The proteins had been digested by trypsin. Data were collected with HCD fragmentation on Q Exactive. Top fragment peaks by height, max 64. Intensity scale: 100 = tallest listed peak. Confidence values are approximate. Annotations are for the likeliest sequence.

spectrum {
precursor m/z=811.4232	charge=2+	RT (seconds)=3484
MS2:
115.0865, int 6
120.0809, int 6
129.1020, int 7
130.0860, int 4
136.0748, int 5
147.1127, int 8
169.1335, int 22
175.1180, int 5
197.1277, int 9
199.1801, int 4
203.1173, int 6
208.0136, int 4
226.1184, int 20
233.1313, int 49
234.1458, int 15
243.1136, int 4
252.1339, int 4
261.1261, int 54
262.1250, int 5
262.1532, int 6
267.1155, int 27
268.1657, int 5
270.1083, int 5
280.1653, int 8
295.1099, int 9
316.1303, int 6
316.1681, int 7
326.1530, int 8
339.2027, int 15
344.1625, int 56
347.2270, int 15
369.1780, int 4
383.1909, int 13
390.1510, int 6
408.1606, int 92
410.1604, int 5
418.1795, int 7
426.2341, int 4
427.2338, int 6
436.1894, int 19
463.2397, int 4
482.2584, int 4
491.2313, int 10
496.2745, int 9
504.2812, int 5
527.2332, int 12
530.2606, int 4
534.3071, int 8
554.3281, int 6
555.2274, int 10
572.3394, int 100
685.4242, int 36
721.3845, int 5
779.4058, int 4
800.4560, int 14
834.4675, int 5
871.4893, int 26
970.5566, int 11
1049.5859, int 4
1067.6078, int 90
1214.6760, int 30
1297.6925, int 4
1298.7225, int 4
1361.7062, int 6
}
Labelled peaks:
y5 572.3394
b3 408.1606
y10 1067.6078
b3-CH4SO 344.1625
b2 261.1261
a2 233.1313
y6 685.4242
y11 1214.6760
M(+15.99)F-CO internal 267.1155
y8 871.4893
PQ internal 226.1184
y3 347.2270
LPQ internal 339.2027
y2 234.1458
y7 800.4560
PVAD internal 383.1909
a4 527.2332
y9 970.5566
b4 555.2274
b4-CH4SO 491.2313
b2-CH4SO 197.1277
PVADL internal 496.2745
M(+15.99)F internal 295.1099
y10^2 534.3071
y1 147.1127
y1-H2O 129.1020
y5-H2O 554.3281
y12 1361.7062
imm. F 120.0809
b3-H2O 390.1510
PVA internal 268.1657
PQLS internal 426.2341
y1-NH3 130.0860
b2-H2O 243.1136
Potential peptides:
1) M(+15.99)LM(+15.99)FPVADLPQLSK, almost certain, 99%
Modified residues: oxidation on M1 and oxidation on M3
Molecular formula: C73H120N16O21S2
Calculated mass: 1620.8255 Da
Bond coverage: 11 of 13
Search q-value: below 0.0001
Residues whose order the peaks leave open: M1-L2, P10-Q11